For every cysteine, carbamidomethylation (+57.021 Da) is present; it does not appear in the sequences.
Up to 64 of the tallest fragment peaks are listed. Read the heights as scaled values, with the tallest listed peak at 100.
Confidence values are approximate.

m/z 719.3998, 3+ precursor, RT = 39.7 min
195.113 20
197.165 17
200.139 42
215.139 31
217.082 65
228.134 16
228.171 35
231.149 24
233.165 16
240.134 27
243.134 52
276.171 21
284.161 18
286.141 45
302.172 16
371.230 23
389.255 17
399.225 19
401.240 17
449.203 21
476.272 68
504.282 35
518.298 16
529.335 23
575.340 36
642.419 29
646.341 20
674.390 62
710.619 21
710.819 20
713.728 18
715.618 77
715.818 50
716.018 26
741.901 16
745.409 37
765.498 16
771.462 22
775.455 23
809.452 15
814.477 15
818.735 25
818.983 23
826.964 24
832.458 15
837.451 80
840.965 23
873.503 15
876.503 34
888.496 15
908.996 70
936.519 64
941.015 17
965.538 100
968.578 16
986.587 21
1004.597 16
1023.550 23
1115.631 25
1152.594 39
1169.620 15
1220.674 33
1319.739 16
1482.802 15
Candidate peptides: {"KFLDGLYVSEKTTVVKLES": "99%"}
PTMs: none | Calculated monoisotopic mass: 2155.1776 Da | Precursor error: -0.0 ppm | Explained intensity: 57% | Bond coverage: 13 of 18 | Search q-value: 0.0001 | Protein's organism: Drosophila melanogaster | Observed mass: 2155.178 Da
Annotated peaks:
195.113 20 n/a
197.165 17 n/a
200.139 42 n/a
215.139 31 internal LE-CO
217.082 65 y2-H2O+
228.134 16 n/a
228.171 35 internal VK
231.149 24 n/a
233.165 16 n/a
240.134 27 n/a
243.134 52 internal LE
276.171 21 b2+
284.161 18 internal TTV-H2O
286.141 45 internal LDG
302.172 16 internal TTV
371.230 23 internal KLE
389.255 17 b3+
399.225 19 internal LDGL
401.240 17 internal TTVV
449.203 21 internal DGLY
476.272 68 y4+
504.282 35 b4+
518.298 16 n/a
529.335 23 n/a
575.340 36 y5+
642.419 29 n/a
646.341 20 n/a
674.390 62 b6+
710.619 21 n/a
710.819 20 n/a
713.728 18 precursor-NH3+++
715.618 77 n/a
715.818 50 n/a
716.018 26 n/a
741.901 16 b13++
745.409 37 n/a
765.498 16 n/a
771.462 22 n/a
775.455 23 y7+
809.452 15 a7+
814.477 15 n/a
818.735 25 n/a
818.983 23 n/a
826.964 24 y15++
832.458 15 b15-NH3++
837.451 80 b7+
840.965 23 b15++
873.503 15 n/a
876.503 34 y8+
888.496 15 n/a
908.996 70 n/a
936.519 64 b8+
941.015 17 y17++
965.538 100 n/a
968.578 16 n/a
986.587 21 y9-H2O+
1004.597 16 y9+
1023.550 23 b9+
1115.631 25 y10-H2O+
1152.594 39 b10+
1169.620 15 n/a
1220.674 33 y11+
1319.739 16 y12+
1482.802 15 n/a

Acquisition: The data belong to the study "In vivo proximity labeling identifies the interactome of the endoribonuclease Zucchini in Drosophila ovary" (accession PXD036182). The material is from Drosophila melanogaster. Sample details: material: ovary; genotype: transgenic Zucchini-TurboID; treatment: bait: Zucchini-TurboID; extract: streptavidin-enriched biotinylated peptides. The protease used was trypsin. Instrument used: Orbitrap Eclipse. Fragmentation used: HCD.